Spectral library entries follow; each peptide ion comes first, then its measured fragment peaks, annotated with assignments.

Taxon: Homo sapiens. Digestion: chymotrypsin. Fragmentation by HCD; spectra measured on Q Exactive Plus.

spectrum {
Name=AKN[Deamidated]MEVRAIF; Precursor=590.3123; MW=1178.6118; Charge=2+
m=108.944 i=4.09
m=109.055 i=1.68
m=110.072 i=1.36
m=120.081 i=4.52 <imm(F)>
m=129.102 i=100.00
m=132.102 i=1.04
m=136.076 i=1.87
m=150.058 i=1.37
m=155.118 i=2.91
m=159.091 i=1.24
m=161.092 i=2.08
m=166.086 i=4.51 <y1>
m=171.076 i=1.80
m=182.081 i=2.14
m=183.113 i=4.52 <b2-NH3>
m=189.087 i=1.99
m=199.107 i=1.14
m=200.139 i=18.69 <b2>
m=218.150 i=1.93
m=219.080 i=1.09
m=226.119 i=1.53
m=228.097 i=2.93
m=243.134 i=1.67
m=244.129 i=1.67 <int. KN[Deamidated]>
m=246.109 i=2.24
m=272.123 i=2.21
m=279.134 i=1.66
m=297.156 i=1.44 <b3-H2O>
m=315.165 i=6.29 <b3>
m=317.182 i=2.00
m=376.117 i=1.21 <int. N[Deamidated]ME>
m=403.169 i=1.57
m=446.210 i=1.39 <b4>
m=451.235 i=1.08 <b8++>
m=472.255 i=1.31
m=493.777 i=2.69
m=506.309 i=2.49 <y4>
m=507.773 i=2.24 <b9++>
m=546.285 i=2.35 <y9-NH3++>
m=554.794 i=7.03 <y9++>
m=581.309 i=2.01 <precursor-H2O++>
m=588.275 i=1.38
m=605.378 i=9.48 <y5>
m=631.285 i=1.43
m=685.293 i=1.07
m=687.346 i=1.86
m=702.322 i=1.40
m=734.419 i=8.61 <y6>
m=735.434 i=2.84
m=787.418 i=1.77
m=805.336 i=1.85
m=813.390 i=1.06 <b7-NH3>
m=815.407 i=3.88
m=833.415 i=1.26
m=836.398 i=2.28
m=865.459 i=23.08 <y7>
m=934.483 i=2.26
m=935.472 i=1.62
m=962.474 i=2.47 <y8-H2O>
m=963.463 i=4.18 <y8-NH3>
m=980.486 i=68.85 <y8>
}
Match confidence: firm

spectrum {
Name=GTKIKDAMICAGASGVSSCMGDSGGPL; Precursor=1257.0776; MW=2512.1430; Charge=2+
m=127.087 i=4.62 <int. GP-CO>
m=129.102 i=34.84
m=138.056 i=3.36
m=139.621 i=3.13
m=139.677 i=4.40
m=139.732 i=2.94
m=155.082 i=8.37 <int. GP>
m=204.087 i=2.67
m=210.026 i=2.64
m=229.155 i=100.00 <y2>
m=244.131 i=2.71 <int. KD>
m=269.161 i=5.68 <b3-H2O>
m=286.176 i=18.80 <y3>
m=287.173 i=11.11 <b3>
m=299.138 i=3.60
m=318.115 i=3.25 <int. DAM>
m=343.200 i=4.43 <y4>
m=382.246 i=9.98 <b4-H2O>
m=400.256 i=24.27 <b4>
m=412.220 i=3.20 <y5-H2O>
m=430.229 i=12.67 <y5>
m=528.354 i=5.04 <b5>
m=559.294 i=6.18
m=602.280 i=10.08 <y7>
m=625.371 i=6.12 <b6-H2O>
m=643.381 i=8.06 <b6>
m=714.415 i=10.85 <b7>
m=733.317 i=9.19 <y8>
m=769.455 i=3.39
m=845.455 i=14.18 <b8>
m=958.540 i=34.57 <b9>
m=1028.554 i=3.89
m=1032.958 i=2.79
m=1033.455 i=3.96 <b22-H2O++>
m=1035.455 i=3.10
m=1041.459 i=4.03
m=1041.970 i=7.82
m=1042.458 i=9.40 <b22++>
m=1063.973 i=2.87
m=1076.479 i=3.75
m=1076.967 i=4.24 <b23-H2O++>
m=1085.973 i=4.98 <b23++>
m=1105.482 i=4.21 <b24-H2O++>
m=1113.994 i=4.68 <y24++>
m=1129.000 i=3.40
m=1133.491 i=3.82
m=1142.507 i=10.52
m=1177.527 i=3.70
m=1191.020 i=3.83
m=1233.556 i=4.81
m=1238.552 i=4.28
m=1239.056 i=8.37
m=1242.580 i=5.21
m=1247.578 i=18.52
m=1553.597 i=3.43
m=1554.617 i=7.08
m=1555.590 i=4.15
m=1667.677 i=4.86
m=1910.834 i=6.08
m=2082.944 i=5.67
m=2083.865 i=5.15
m=2113.873 i=2.73 <y23>
m=2283.990 i=3.49
m=2284.948 i=4.58
}
Match confidence: firm

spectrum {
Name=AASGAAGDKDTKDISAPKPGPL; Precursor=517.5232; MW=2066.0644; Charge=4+
m=101.071 i=7.35
m=110.071 i=22.96
m=115.087 i=98.73 <a2>
m=120.081 i=20.15
m=129.102 i=100.00
m=132.102 i=9.84 <y1>
m=133.086 i=15.86
m=136.076 i=23.35
m=143.081 i=54.88 <b2>
m=145.060 i=24.82
m=155.070 i=10.28
m=155.081 i=8.13
m=159.076 i=11.05
m=166.086 i=12.09
m=171.076 i=11.19
m=178.053 i=8.78
m=182.081 i=9.79
m=187.144 i=16.31
m=198.087 i=7.73 <int. ASG-H2O>
m=201.123 i=18.99
m=210.025 i=31.25
m=216.098 i=37.82 <int. ASG>
m=226.154 i=35.45
m=229.154 i=29.27 <y2>
m=287.133 i=11.62 <b4>
m=294.182 i=9.25
m=304.691 i=9.01 <y6++>
m=351.859 i=8.68
m=381.553 i=8.64
m=383.229 i=69.19 <y4>
m=405.231 i=11.54
m=426.719 i=20.21
m=433.708 i=8.12
m=435.724 i=13.44
m=460.751 i=8.31
m=480.226 i=7.48
m=503.260 i=9.56
m=508.286 i=7.23
m=508.781 i=7.94
m=514.735 i=7.78
m=523.740 i=23.23
m=566.284 i=12.25
m=580.283 i=10.85
m=581.268 i=7.30
m=599.323 i=7.77
m=608.377 i=61.72 <y6>
m=613.330 i=8.20 <y19+++>
m=627.319 i=11.63
m=642.339 i=20.96 <y20+++>
m=644.346 i=20.52
m=645.324 i=12.84
m=654.817 i=28.03
m=679.417 i=17.80 <y7>
m=696.290 i=9.74
m=702.303 i=14.32
m=716.357 i=7.42
m=739.873 i=8.01
m=766.445 i=54.25 <y8>
m=820.446 i=12.66
m=825.335 i=8.43
m=855.452 i=9.58 <y17++>
m=879.528 i=12.37 <y9>
m=896.366 i=11.06
m=994.550 i=17.33 <y10>
}
Match confidence: firm

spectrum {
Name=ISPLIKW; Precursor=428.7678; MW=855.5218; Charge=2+
m=110.071 i=3.11
m=120.081 i=13.53
m=125.107 i=3.26
m=128.107 i=2.13
m=129.102 i=48.46
m=130.065 i=6.52
m=132.102 i=2.53
m=136.075 i=4.14
m=155.118 i=2.99
m=157.097 i=3.51 <int. SP-CO>
m=159.091 i=15.53 <imm(W)>
m=159.113 i=2.06
m=166.086 i=5.89
m=167.055 i=2.39
m=171.113 i=1.86
m=173.128 i=51.51 <a2>
m=183.149 i=23.68 <int. PL-CO>
m=185.092 i=2.67 <int. SP>
m=185.128 i=2.16
m=188.070 i=14.28
m=197.164 i=2.16
m=199.180 i=2.39
m=201.123 i=39.33 <b2>
m=205.097 i=9.50 <y1>
m=208.953 i=11.38
m=210.025 i=2.00
m=211.144 i=37.84 <int. PL>
m=218.012 i=8.97
m=229.118 i=1.79
m=229.154 i=32.59
m=242.186 i=27.98 <int. IK>
m=280.162 i=1.76 <b3-H2O>
m=298.176 i=8.93 <b3>
m=308.160 i=1.76
m=316.154 i=3.11
m=318.922 i=2.47
m=319.704 i=2.26
m=320.198 i=4.51 <y5-NH3++>
m=324.227 i=17.98 <int. PLI>
m=328.709 i=100.00 <y5++>
m=328.750 i=1.80
m=330.202 i=1.72
m=333.191 i=34.64 <y2>
m=341.255 i=3.28
m=355.270 i=3.25 <int. LIK>
m=359.027 i=15.20
m=372.226 i=4.31 <y6++>
m=383.266 i=3.74 <a4>
m=411.259 i=7.30 <b4>
m=424.292 i=1.78
m=442.298 i=1.75
m=446.275 i=19.76 <y3>
m=452.321 i=12.72 <int. PLIK>
m=470.333 i=9.47
m=527.331 i=1.78
m=539.351 i=2.45
m=559.358 i=17.52 <y4>
m=585.796 i=2.03
m=600.387 i=2.16
m=610.371 i=5.44
m=628.382 i=8.36
m=656.412 i=34.03 <y5>
m=725.432 i=1.69 <y6-H2O>
m=743.444 i=9.93 <y6>
}
Match confidence: firm